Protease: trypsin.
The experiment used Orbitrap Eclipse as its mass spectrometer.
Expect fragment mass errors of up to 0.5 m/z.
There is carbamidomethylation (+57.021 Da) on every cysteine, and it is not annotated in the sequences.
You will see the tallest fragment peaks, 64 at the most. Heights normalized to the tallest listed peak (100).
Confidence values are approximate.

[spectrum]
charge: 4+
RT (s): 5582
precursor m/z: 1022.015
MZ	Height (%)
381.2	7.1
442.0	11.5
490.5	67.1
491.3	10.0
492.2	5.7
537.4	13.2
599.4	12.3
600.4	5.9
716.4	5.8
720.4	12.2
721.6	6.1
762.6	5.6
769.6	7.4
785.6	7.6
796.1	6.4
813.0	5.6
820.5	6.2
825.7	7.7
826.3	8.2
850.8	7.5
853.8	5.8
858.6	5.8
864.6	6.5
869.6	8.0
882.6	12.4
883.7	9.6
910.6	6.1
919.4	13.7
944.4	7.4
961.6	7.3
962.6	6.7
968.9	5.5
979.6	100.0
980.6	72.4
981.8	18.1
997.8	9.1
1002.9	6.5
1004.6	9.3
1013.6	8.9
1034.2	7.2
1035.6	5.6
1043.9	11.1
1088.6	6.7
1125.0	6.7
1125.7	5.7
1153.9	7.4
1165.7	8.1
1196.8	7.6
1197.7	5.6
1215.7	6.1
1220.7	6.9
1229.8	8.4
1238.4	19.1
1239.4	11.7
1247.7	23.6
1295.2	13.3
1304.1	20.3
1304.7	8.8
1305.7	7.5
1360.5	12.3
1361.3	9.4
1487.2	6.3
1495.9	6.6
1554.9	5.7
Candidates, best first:
- GHDKVPGAWTEINGQM[Oxidation]VTFYGSTLLNSSVPPGEPLEIK (confidence 0.90)
Modified residues: oxidation on M16; Calculated monoisotopic mass: 4084.0252 Da; Intensity explained: 52%; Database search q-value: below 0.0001; Stretches of unproven order: G1-V5, P6-A8, W9-Q15, M16-S22, T23-L25, N26-S27, S28-V29, G32-E33, P34-K38
Assigned peaks: 442.0 y8^2+, 490.5 y9^2+, 537.4 b5, 599.4 y5, 600.4 y5 13C, 762.6 b8, 785.6 y7, 796.1 b15^2+, 864.6 y8-18, 882.6 y8, 961.6 y9-18, 979.6 y9, 980.6 y9 13C, 1034.2 b19-18^2+, 1165.7 y11, 1196.8 b22^2+, 1238.4 b23-18^2+, 1304.1 b24^2+ or y24-17^2+, 1360.5 b25^2+